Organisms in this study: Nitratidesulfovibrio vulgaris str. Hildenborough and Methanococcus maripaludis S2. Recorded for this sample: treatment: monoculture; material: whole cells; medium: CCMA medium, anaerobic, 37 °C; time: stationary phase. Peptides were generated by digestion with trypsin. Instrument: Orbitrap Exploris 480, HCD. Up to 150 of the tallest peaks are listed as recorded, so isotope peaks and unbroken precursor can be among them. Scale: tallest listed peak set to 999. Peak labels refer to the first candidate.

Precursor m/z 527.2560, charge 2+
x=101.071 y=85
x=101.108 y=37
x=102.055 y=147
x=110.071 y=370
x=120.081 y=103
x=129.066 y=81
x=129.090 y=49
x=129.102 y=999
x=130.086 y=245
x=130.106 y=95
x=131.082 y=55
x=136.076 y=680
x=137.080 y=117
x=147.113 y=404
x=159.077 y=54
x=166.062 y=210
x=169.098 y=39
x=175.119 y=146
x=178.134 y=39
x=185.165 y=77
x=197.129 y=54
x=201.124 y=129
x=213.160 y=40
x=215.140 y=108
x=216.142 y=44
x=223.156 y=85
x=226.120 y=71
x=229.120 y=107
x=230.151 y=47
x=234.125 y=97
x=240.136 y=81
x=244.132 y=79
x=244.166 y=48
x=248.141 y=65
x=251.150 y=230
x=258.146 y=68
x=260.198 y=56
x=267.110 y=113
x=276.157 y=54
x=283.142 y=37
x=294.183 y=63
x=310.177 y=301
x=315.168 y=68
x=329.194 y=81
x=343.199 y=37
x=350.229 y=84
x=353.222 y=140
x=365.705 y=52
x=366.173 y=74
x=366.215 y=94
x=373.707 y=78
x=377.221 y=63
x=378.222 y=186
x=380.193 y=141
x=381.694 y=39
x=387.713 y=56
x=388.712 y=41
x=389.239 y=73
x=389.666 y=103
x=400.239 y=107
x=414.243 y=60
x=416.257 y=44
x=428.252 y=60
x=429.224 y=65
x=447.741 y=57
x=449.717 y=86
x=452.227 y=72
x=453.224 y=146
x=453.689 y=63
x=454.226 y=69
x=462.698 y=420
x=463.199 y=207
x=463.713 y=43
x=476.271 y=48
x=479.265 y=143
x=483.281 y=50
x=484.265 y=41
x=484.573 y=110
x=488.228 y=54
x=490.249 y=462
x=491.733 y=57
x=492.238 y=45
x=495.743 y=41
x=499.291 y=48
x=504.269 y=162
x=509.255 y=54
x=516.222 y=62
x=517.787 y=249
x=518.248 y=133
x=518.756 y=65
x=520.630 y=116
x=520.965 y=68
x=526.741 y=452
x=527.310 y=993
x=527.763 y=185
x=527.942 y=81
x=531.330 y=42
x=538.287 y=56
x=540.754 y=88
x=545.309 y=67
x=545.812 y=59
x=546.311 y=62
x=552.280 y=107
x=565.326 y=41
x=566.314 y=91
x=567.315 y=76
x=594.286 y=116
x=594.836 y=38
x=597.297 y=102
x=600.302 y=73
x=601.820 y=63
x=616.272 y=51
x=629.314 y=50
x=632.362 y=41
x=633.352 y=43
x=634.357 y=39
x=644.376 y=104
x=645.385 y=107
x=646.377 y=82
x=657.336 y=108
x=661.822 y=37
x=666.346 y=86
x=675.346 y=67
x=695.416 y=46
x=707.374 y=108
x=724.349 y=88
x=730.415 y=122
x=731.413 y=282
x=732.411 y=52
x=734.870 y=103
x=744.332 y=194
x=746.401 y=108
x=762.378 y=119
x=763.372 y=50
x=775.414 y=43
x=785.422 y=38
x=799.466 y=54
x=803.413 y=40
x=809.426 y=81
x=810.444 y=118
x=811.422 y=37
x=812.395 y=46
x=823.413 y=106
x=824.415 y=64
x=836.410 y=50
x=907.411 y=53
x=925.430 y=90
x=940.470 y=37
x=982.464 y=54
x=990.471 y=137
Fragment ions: none made
Proposed peptide: unidentified
Measured neutral mass: 1052.497 Da